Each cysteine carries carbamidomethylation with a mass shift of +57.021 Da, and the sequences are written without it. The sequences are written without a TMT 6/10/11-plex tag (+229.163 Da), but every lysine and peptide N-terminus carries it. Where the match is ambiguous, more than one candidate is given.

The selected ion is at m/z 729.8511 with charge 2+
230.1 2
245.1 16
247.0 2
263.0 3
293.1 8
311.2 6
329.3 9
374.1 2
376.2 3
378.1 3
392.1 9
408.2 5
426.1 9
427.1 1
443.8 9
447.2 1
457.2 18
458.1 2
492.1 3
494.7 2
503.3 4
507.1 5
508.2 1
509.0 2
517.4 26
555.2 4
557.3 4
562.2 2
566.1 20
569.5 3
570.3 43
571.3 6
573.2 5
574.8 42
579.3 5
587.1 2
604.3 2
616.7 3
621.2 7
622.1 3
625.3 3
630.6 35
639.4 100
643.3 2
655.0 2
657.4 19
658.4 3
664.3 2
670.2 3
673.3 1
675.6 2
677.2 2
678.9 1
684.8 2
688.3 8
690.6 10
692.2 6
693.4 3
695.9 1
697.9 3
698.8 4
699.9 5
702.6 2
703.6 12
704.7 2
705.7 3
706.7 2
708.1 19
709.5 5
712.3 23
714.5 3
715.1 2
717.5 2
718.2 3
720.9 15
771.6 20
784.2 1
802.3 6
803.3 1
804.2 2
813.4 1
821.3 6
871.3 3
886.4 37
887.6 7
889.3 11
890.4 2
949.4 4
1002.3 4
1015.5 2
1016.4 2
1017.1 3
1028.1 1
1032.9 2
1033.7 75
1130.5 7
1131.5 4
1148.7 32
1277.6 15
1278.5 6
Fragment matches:
ion	m/z
y2-H2O	293.1
y2	311.2
b1	329.3
y3-H2O	408.2
y3	426.1
y3 isotope	427.1
b2	457.2
b2 isotope	458.1
y4-H2O	555.2
b3	570.3
b3 isotope	571.3
y4	573.2
b4-H2O	639.4
b4	657.4
b4 isotope	658.4
y5-H2O	670.2
y5	688.3
precursor-H2O++	720.9
b5	771.6
y6	802.3
y6 isotope	803.3
y7-H2O	871.3
b6	886.4
b6 isotope	887.6
y7	889.3
y7 isotope	890.4
y8	1002.3
b7-H2O	1015.5
b7-NH3	1016.4
b9	1277.6
b9 isotope	1278.5
Assignment: VQLSNDFDEY (very strong, 99%)
Mods: only the fixed ones; Formula: C62[13C]4H96N13[15N]O23; Theoretical neutral mass: 1457.6877 Da; Precursor mass error: -0.1 ppm; Bonds covered: 9 of 9; Protein's organism: Homo sapiens; Measured neutral mass: 1457.688 Da; Termini: one end was not made by the enzyme; Order taken from the database: none

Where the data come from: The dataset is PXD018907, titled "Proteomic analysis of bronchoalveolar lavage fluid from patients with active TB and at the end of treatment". Organism: Homo sapiens. Sample details: material: bronchoalveolar lavage fluid supernatant; mixed groups: active TB pretreatment and end of treatment in one TMT set; extract: albumin and IgG depleted, C18 StageTip fractionated peptides; fraction: fraction 2. enzyme=trypsin. Recorded with CID fragmentation (instrument: Orbitrap Fusion Lumos). Fragment masses are of low resolution, good to about 0.5 m/z.